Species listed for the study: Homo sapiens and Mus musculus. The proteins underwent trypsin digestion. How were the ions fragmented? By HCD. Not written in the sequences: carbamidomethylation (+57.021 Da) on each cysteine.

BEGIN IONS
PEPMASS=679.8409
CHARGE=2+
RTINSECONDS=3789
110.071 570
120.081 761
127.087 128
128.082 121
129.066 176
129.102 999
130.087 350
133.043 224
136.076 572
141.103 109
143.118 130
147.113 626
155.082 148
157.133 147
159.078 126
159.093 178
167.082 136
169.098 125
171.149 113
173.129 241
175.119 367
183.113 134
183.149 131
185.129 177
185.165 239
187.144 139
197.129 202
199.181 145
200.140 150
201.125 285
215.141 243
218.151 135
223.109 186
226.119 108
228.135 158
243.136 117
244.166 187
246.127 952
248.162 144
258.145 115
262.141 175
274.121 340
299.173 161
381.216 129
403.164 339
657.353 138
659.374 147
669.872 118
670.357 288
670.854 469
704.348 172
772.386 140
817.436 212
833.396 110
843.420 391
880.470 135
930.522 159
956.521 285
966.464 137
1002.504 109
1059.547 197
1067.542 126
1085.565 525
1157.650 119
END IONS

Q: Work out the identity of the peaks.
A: y1 +K at 147.113; y2 +A at 218.151; y3 +Y at 381.216; y5 +YL at 657.353; y6 +D at 772.386; y7 +A at 843.420; y8 +L at 956.521; y9 +E at 1085.565; b2 +CL at 274.121; b3 +E at 403.164; y1-H2O at 129.102; y1-NH3 at 130.087; y2-H2O at 200.140; y2-NH3 at 201.125; y9-H2O at 1067.542; a1 at 133.043; a2 at 246.127; imm Y at 136.076

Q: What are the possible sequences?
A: CLELADYLYAK
Probability correct: 90%

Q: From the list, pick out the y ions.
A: y1, y2, y3, y5, y6, y7, y8 and y9.

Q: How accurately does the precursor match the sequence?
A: By calculation the m/z is 679.8367, which means an error of +6.2 ppm.

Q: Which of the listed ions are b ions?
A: b2 and b3.

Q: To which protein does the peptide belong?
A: Glutamate decarboxylase 1 (Gad1, P48318, Mus musculus), residues 482 to 492.